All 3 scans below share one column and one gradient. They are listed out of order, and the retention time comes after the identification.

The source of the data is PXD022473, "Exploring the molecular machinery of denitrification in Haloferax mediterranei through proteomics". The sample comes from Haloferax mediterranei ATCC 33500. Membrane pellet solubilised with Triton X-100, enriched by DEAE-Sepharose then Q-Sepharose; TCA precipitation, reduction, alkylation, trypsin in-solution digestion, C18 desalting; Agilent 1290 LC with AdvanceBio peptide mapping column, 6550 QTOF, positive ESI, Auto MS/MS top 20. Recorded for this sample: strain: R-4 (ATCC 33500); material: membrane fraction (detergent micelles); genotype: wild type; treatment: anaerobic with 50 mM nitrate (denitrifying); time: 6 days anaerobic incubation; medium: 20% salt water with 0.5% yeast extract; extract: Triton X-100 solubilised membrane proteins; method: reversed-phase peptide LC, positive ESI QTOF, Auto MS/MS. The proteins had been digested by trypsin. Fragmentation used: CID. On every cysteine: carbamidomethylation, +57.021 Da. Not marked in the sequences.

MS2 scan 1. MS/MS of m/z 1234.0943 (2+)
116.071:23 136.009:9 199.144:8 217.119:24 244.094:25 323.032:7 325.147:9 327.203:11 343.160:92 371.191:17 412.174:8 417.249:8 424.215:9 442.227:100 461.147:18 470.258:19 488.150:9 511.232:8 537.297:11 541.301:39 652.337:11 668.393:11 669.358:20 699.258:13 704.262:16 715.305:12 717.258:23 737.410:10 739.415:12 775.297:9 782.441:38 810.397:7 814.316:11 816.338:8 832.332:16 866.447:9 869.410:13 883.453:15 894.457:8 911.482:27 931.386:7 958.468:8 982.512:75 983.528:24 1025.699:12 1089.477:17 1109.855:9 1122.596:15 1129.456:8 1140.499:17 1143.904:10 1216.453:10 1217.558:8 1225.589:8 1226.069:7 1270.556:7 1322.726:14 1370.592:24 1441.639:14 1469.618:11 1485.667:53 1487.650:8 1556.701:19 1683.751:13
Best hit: DQVVVQIEAPGLEGTVGAQDDETP (confident)
Interpreted peaks:
y1	116.071
y2	217.119
y6	704.262
y7	775.297
y8	832.332
y9	931.386
y11	1089.477
y15	1485.667
y16	1556.701
b2	244.094
b3	343.160
b4	442.227
b5	541.301
b6	669.358
b7	782.441
b8	911.482
b9	982.512
y8-18	814.316
y14-18	1370.592
b3-18	325.147
b4-18	424.215
b6-17	652.337
b8-17	894.457
prec-17^2+	1225.589
int(VV)	199.144
int(QVV)	327.203
int(QIE)	371.191
int(VQIE)	470.258
Retention time: 81.9 min

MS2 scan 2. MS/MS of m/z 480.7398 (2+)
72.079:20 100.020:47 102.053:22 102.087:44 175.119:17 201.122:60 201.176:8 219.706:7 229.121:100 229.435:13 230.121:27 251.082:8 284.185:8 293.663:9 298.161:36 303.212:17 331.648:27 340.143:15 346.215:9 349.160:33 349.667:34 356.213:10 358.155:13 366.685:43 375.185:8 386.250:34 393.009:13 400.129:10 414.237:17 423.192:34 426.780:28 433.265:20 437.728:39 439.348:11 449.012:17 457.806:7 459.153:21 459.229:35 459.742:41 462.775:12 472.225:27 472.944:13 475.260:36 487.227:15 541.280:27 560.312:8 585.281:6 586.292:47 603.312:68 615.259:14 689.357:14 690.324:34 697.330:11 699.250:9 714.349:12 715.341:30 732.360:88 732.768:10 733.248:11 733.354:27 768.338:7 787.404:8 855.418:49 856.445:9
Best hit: DLEQEK[Carbamyl]R (probable)
Interpreted peaks:
y1	175.119
y2	346.215
y3	475.260
y4	603.312
y5	732.360
y5^2+	366.685
b2	229.121
b3	358.155
b5	615.259
y4-17	586.292
y5-18	714.349
y5-17	715.341
b6-18	768.338
a2	201.122
prec-17^2+	472.225
Imm-E	102.053
Retention time: 14.2 min

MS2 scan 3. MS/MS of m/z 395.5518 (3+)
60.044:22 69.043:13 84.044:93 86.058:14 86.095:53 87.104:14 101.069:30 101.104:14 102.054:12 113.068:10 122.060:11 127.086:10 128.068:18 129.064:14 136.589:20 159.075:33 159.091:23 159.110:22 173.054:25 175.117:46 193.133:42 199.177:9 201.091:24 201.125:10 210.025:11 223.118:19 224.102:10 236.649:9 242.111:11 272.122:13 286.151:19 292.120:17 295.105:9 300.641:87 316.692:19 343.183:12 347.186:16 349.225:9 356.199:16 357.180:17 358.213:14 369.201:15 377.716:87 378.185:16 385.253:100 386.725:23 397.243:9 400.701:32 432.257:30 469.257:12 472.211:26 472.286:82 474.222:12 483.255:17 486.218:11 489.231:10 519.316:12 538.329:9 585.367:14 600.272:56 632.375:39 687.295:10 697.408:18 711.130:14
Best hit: DRQ[Deamidated]AQLSPLR (probable)
Interpreted peaks:
y1	175.117
y3	385.253
y3^2+	193.133
y4	472.286
y4^2+	236.649
y5	585.367
b3^2+	201.091
b4	472.211
b5	600.272
b5^2+	300.641
b6^2+	357.180
b7^2+	400.701
Imm-S	60.044
Imm-Q-17	84.044
Imm-L/I	86.095
Imm-Q	101.069
Retention time: 33.8 min